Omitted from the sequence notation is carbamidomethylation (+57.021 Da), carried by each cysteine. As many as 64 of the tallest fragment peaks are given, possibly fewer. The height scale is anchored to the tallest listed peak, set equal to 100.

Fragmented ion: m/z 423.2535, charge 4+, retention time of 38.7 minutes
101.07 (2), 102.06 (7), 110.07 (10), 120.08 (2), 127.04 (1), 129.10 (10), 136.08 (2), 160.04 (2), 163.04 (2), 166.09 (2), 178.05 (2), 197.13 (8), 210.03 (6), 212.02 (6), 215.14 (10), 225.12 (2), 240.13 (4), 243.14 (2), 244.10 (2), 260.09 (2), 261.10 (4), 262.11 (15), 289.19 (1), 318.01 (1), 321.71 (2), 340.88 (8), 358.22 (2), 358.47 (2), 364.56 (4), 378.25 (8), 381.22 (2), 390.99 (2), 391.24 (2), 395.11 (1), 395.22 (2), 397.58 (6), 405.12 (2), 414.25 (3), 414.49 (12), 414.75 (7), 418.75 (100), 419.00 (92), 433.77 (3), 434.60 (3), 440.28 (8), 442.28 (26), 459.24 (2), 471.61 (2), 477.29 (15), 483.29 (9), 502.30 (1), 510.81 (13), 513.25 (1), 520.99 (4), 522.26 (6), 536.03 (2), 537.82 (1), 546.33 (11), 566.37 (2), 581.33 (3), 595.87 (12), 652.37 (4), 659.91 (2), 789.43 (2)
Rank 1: ELEKVAHQLQALRR-[-0.9840]
Probability correct: 99%
Bonds covered: 9 of 13; Protein match: Chromogranin-A (CHGA, P10645); Organism: Homo sapiens
Labelled peaks:
101.07,imm. Q
102.06,a(1)
110.07,imm. H
215.14,a(2)
225.12,b(2)-H2O
243.14,b(2)
321.71,y(5) 2+
340.88,y(8) 3+
364.56,y(9) 3+
378.25,y(6) 2+
390.99,y(13) 4+
391.24,y(13) 4+ 13C
395.22,b(7)-H2O 2+
397.58,y(10) 3+
418.75,precursor-H2O 4+
419.00,precursor-NH3 4+
433.77,y(7)-NH3 2+
440.28,y(11) 3+
442.28,y(7) 2+
459.24,b(8)-H2O 2+
483.29,y(12) 3+
502.30,y(8)-NH3 2+
510.81,y(8) 2+
520.99,y(13) 3+
537.82,y(9)-NH3 2+
546.33,y(9) 2+
581.33,b(5)-H2O
595.87,y(10) 2+
652.37,b(6)-H2O
659.91,y(11) 2+
789.43,b(7)-H2O

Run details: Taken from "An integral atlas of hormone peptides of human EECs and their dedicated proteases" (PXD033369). Organism(s): Homo sapiens. Experimental condition: genotype: CPE knockout. Undigested sample; no protease applied. Acquired on Orbitrap Exploris 480.